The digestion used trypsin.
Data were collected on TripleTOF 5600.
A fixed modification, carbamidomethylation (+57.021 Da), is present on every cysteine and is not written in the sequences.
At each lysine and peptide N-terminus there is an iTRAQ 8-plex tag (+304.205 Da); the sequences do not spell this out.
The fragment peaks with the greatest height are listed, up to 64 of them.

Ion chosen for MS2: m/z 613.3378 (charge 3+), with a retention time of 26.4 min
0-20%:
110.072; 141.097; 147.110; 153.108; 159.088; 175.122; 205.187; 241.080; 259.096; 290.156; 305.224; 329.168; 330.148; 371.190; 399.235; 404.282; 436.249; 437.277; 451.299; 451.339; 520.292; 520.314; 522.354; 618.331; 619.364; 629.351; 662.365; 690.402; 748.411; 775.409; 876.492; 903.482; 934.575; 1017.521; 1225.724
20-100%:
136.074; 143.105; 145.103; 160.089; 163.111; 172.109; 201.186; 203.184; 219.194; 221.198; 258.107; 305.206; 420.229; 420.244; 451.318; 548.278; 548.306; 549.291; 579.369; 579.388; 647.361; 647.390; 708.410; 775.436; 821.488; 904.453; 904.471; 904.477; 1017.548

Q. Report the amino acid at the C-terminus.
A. Residue: lysine (K).

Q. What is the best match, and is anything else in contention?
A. DQVQEILEGAK
P(correct): 99%
Other possibilities: none in contention

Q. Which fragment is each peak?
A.
- 451.318: y1
- 522.354: y2
- 579.369: y3
- 708.410: y4
- 821.488: y5
- 934.575: y6
- 420.244: b1
- 548.306: b2
- 647.361: b3
- 775.436: b4
- 904.471: b5
- 1017.548: b6
- 690.402: y4-H2O
- 629.351: b3-H2O
- 619.364: a3
- 258.107: EGA internal
- 371.190: QEI internal

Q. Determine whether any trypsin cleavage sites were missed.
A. Count: 0.

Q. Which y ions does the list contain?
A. y1, y2, y3, y4, y5 and y6.

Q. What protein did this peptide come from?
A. peptidylprolyl isomerase (Ahy_B07g088718, A0A444YFA4), residues 530 to 540 (shared; other genes: 1).